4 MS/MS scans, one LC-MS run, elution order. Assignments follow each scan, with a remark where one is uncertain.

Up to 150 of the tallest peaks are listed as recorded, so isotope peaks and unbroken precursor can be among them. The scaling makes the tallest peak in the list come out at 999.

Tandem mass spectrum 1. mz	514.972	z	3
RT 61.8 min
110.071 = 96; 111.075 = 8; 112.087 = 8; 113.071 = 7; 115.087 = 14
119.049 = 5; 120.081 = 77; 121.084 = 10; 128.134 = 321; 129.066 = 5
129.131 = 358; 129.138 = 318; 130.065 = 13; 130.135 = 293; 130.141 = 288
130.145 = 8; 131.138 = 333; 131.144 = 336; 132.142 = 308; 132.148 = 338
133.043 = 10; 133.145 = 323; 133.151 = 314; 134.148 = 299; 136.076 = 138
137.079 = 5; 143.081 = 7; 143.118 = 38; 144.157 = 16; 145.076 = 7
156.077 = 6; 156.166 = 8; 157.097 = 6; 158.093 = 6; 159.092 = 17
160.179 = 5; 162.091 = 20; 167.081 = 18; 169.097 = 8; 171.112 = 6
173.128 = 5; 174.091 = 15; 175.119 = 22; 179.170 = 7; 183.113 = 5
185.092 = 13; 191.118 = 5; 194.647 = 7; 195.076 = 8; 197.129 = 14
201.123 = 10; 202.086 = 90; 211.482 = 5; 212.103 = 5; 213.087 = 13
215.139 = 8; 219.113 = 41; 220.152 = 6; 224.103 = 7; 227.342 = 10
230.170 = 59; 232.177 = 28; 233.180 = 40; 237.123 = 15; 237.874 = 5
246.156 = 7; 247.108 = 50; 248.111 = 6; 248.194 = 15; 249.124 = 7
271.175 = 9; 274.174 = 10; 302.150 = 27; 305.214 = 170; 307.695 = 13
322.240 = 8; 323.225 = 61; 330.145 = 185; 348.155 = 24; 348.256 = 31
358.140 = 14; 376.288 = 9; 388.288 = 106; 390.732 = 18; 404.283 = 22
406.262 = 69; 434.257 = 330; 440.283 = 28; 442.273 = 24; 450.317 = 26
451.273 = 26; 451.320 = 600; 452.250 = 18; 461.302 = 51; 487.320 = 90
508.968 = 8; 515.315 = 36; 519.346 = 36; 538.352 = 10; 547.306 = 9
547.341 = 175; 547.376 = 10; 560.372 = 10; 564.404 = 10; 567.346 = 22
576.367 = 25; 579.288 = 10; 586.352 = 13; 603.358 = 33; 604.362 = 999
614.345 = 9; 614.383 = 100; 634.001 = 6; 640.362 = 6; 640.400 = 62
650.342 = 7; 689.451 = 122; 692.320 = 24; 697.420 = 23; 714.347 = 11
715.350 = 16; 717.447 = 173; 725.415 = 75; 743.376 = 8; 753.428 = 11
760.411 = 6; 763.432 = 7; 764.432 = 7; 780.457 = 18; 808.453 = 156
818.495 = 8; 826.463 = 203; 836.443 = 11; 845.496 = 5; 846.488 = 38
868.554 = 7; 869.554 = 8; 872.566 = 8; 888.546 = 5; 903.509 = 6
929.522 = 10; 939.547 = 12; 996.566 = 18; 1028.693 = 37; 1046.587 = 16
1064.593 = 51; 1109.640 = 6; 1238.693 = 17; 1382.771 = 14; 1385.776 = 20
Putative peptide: (+304.21)-ELGLET(-18.01)YK(+304.21)
Probability correct: 0.65
Alternatives: (+304.21)-ELGIET(-18.01)YK(+304.21) [0.25]
Mass alone cannot separate the I and L versions.
Ions assigned, taking the likeliest candidate:
451.320: y1
614.383: y2
307.695: y2²⁺
697.420: y3
826.463: y4
939.547: y5
996.566: y6
434.257: b1
547.341: b2
604.362: b3
717.447: b4
846.488: b5
929.522: b6
808.453: y4-H2O
586.352: b3-H2O
406.262: a1
519.346: a2
576.367: a3
689.451: a4
818.495: a5
508.968: precursor-H2O³⁺
143.118: int. LG-CO
171.112: int. LG
185.092: int. ET(-18.01)-CO
195.076: int. ET(-18.01)-H2O
213.087: int. ET(-18.01)
219.113: int. T(-18.01)Y-CO
247.108: int. T(-18.01)Y
136.076: imm Y
305.214: tag ion
128.134: reporter ion
129.131: reporter ion
129.138: reporter ion
130.135: reporter ion
130.141: reporter ion
130.145: reporter ion
131.138: reporter ion
131.144: reporter ion
132.142: reporter ion
132.148: reporter ion
133.145: reporter ion
133.151: reporter ion
134.148: reporter ion
137.079: imm Y iso1
248.111: int. T(-18.01)Y iso1

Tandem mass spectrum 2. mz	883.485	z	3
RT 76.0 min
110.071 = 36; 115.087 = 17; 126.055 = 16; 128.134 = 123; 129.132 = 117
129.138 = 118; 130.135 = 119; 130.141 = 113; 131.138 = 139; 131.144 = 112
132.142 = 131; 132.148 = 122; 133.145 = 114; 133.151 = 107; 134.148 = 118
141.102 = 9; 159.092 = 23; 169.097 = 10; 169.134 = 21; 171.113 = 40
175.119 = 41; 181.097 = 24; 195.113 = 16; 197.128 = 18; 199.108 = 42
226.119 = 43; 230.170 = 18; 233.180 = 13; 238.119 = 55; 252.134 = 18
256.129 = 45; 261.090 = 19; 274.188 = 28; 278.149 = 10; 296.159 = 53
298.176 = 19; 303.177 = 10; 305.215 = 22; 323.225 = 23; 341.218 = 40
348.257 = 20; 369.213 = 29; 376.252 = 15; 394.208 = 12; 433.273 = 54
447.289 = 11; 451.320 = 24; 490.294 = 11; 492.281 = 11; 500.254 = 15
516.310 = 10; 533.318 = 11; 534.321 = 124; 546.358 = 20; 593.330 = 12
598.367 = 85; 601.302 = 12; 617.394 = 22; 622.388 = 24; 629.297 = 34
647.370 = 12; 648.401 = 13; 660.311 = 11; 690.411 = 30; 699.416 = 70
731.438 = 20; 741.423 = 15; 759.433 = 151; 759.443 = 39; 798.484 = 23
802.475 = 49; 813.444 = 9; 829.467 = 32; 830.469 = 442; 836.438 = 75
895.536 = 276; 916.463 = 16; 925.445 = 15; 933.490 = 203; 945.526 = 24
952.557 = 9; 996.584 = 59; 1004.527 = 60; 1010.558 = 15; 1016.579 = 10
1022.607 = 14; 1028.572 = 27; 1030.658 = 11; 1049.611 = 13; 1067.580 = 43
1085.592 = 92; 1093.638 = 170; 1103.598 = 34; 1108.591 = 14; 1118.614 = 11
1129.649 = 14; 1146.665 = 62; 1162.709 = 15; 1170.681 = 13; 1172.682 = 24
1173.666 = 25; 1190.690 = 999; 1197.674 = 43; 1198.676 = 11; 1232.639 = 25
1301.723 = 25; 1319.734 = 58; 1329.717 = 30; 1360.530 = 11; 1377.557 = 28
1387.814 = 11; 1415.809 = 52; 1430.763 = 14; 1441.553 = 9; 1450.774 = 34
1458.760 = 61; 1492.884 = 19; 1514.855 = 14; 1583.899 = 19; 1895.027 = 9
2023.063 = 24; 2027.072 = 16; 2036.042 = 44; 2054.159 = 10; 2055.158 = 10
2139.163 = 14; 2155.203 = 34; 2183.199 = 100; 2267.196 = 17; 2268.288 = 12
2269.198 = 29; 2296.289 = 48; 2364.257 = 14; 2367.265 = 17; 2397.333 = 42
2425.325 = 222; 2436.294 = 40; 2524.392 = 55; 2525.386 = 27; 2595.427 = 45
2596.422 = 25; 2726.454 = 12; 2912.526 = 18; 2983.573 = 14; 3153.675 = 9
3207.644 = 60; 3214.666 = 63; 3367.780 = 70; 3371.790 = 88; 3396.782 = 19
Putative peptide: (+304.21)-QTPQAPTGLMEPPTPVTPVVQR
Probability correct: 0.98
Taxon: Rattus norvegicus
Ions assigned:
175.119: y1
303.177: y2
598.367: y5
699.416: y6
798.484: y7
895.536: y8
996.584: y9
1093.638: y10
1190.690: y11
1319.734: y12
1450.774: y13
1108.591: y21²⁺
433.273: b1
534.321: b2
759.433: b4
830.469: b5
1028.572: b7
1085.592: b8
1329.717: b10
1458.760: b11
1172.682: y11-H2O
1173.666: y11-NH3
1301.723: y12-H2O
516.310: b2-H2O
741.423: b4-H2O
813.444: b5-NH3
1010.558: b7-H2O
1067.580: b8-H2O
731.438: a4
802.475: a5
1430.763: a11
141.102: int. AP-CO
169.097: int. AP
169.134: int. PV-CO
171.113: int. GL
181.097: int. TP-H2O
195.113: int. PP
197.128: int. PV
199.108: int. TP
226.119: int. PQ
238.119: int. PTG-H2O
256.129: int. PTG
261.090: int. ME
278.149: int. PPT-H2O
296.159: int. PPT
298.176: int. TPV
369.213: int. PTGL
394.208: int. PQAP
492.281: int. PPTPV
500.254: int. PTGLM
593.330: int. PPTPVT
629.297: int. PTGLME
305.215: tag ion
128.134: reporter ion
129.132: reporter ion
129.138: reporter ion
130.135: reporter ion
130.141: reporter ion
131.138: reporter ion
131.144: reporter ion
132.142: reporter ion
132.148: reporter ion
133.145: reporter ion
133.151: reporter ion
134.148: reporter ion

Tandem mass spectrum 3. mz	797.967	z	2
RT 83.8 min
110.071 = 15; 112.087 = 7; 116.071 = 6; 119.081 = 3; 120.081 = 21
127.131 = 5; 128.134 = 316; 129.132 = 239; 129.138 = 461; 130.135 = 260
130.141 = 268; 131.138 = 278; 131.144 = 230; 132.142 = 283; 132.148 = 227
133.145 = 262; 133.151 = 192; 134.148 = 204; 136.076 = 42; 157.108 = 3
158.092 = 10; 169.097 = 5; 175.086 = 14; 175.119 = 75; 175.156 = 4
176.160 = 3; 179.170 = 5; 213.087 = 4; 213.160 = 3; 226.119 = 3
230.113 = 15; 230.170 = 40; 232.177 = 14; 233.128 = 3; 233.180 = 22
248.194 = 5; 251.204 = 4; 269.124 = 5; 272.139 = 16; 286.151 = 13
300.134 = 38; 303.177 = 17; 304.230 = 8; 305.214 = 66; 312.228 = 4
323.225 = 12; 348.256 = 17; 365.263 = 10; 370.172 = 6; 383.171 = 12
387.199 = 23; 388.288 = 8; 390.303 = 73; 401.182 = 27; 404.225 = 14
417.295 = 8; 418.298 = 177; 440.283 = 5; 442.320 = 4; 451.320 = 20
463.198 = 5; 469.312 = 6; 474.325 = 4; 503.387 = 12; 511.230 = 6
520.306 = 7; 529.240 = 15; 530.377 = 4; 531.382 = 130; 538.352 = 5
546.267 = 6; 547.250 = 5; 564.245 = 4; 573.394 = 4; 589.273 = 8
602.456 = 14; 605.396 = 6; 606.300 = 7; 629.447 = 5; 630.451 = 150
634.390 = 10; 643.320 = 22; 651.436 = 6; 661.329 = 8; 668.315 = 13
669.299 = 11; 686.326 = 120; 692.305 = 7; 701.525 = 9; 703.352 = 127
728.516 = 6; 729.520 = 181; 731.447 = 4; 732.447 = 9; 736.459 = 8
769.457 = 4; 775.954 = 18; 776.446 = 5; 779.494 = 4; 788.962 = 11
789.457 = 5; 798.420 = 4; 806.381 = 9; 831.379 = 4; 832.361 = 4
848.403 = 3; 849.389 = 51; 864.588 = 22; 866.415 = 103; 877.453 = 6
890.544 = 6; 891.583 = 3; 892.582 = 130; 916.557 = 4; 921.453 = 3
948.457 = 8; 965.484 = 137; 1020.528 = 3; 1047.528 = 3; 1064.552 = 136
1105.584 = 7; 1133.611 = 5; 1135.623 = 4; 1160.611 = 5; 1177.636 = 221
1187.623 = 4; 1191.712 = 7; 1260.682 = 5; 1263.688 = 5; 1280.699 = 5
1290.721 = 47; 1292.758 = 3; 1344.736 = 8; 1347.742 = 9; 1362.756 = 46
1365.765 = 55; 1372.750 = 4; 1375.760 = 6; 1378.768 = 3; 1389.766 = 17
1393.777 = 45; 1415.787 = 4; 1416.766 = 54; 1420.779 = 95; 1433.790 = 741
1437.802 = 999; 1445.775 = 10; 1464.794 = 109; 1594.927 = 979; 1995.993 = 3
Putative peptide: (+304.21)-LLVVYPW(+15.99)TQR
Probability correct: 0.60
Alternatives: (+304.21)-LLVVYP(+15.99)WTQR [0.15]; none of these [0.25]
The peaks do not settle the modification site.
Ions assigned, taking the likeliest candidate:
175.119: y1
303.177: y2
404.225: y3
606.300: y4
703.352: y5
866.415: y6
965.484: y7
1064.552: y8
1177.636: y9
418.298: b1
531.382: b2
630.451: b3
729.520: b4
892.582: b5
1191.712: b7
1292.758: b8
157.108: y1-H2O
158.092: y1-NH3
286.151: y2-NH3
387.199: y3-NH3
589.273: y4-NH3
686.326: y5-NH3
848.403: y6-H2O
849.389: y6-NH3
948.457: y7-NH3
1047.528: y8-NH3
1160.611: y9-NH3
390.303: a1
503.387: a2
602.456: a3
701.525: a4
864.588: a5
788.962: precursor-H2O²⁺
1594.927: precursor
312.228: int. LVV
383.171: int. PW(+15.99)T-H2O
401.182: int. PW(+15.99)T
463.198: int. YPW(+15.99)
529.240: int. PW(+15.99)TQ
564.245: int. YPW(+15.99)T
112.087: imm R-NH3
136.076: imm Y
305.214: tag ion
127.131: reporter ion
128.134: reporter ion
129.132: reporter ion
129.138: reporter ion
130.135: reporter ion
130.141: reporter ion
131.138: reporter ion
131.144: reporter ion
132.142: reporter ion
132.148: reporter ion
133.145: reporter ion
133.151: reporter ion
134.148: reporter ion
789.457: precursor-H2O²⁺ iso1

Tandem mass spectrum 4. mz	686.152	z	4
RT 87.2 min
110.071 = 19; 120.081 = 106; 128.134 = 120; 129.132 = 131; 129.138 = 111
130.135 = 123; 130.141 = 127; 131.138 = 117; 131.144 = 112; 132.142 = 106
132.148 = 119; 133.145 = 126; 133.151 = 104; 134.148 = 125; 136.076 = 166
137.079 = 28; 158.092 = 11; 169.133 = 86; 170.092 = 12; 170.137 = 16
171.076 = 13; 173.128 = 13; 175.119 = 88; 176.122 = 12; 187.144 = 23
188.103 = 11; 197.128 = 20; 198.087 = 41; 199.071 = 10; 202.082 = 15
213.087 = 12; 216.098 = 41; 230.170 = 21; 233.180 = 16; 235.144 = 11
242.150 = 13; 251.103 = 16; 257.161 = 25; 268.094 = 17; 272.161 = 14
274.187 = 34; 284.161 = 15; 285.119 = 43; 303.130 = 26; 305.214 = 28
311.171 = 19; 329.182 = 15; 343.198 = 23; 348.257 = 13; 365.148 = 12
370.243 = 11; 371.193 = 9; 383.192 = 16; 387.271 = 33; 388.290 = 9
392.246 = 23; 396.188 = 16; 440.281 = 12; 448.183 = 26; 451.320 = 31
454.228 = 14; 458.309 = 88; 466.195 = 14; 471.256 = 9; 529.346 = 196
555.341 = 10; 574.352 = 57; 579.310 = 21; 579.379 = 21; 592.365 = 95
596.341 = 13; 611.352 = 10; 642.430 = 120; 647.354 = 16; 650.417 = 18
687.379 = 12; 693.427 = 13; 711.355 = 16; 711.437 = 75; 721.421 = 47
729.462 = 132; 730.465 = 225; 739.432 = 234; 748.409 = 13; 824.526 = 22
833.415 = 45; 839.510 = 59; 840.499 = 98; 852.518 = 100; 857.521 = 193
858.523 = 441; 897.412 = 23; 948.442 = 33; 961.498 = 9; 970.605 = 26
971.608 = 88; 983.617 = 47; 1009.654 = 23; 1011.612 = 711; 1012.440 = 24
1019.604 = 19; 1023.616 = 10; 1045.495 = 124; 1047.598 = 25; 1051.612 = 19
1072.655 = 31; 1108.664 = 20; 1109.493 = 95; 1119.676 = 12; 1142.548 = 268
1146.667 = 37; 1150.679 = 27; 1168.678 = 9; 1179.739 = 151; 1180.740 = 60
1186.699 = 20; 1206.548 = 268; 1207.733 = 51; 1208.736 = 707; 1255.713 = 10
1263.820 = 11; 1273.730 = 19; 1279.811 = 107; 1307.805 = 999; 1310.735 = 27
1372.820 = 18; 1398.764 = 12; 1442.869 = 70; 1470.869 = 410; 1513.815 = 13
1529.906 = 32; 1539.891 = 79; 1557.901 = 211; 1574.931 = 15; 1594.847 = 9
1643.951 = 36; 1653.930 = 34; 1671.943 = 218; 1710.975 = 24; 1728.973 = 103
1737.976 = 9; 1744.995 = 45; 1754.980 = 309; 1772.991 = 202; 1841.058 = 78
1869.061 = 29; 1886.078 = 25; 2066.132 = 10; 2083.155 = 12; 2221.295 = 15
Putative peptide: (+304.21)-Q(-17.03)YK(+304.21)PVVYSNTIQSLAAIVR
Probability correct: 0.75
Alternatives: none of these [0.25]
Ions assigned:
175.119: y1
274.187: y2
387.271: y3
458.309: y4
529.346: y5
642.430: y6
729.462: y7
857.521: y8
970.605: y9
579.310: b2
1011.612: b3
1108.664: b4
1207.733: b5
158.092: y1-NH3
257.161: y2-NH3
370.243: y3-NH3
839.510: y8-H2O
840.499: y8-NH3
1168.678: y11-NH3
983.617: a3
1179.739: a5
272.161: int. SLA
285.119: int. SNT-H2O
303.130: int. SNT
311.171: int. NTI-H2O
329.182: int. NTI
343.198: int. TIQ
365.148: int. YSN
466.195: int. YSNT
693.427: int. YK(+304.21)P
136.076: imm Y
305.214: tag ion
128.134: reporter ion
129.132: reporter ion
129.138: reporter ion
130.135: reporter ion
130.141: reporter ion
131.138: reporter ion
131.144: reporter ion
132.142: reporter ion
132.148: reporter ion
133.145: reporter ion
133.151: reporter ion
134.148: reporter ion
137.079: imm Y iso1
176.122: y1 iso1
1180.740: a5 iso1

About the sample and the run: Sample organism: Rattus norvegicus. Recorded for this sample: material: hippocampus; time: aged (70 weeks old at start); tmt mix: ethanol gavage and water gavage rats; fraction: 1. The digesting enzyme was trypsin. MS/MS acquired on Q Exactive HF.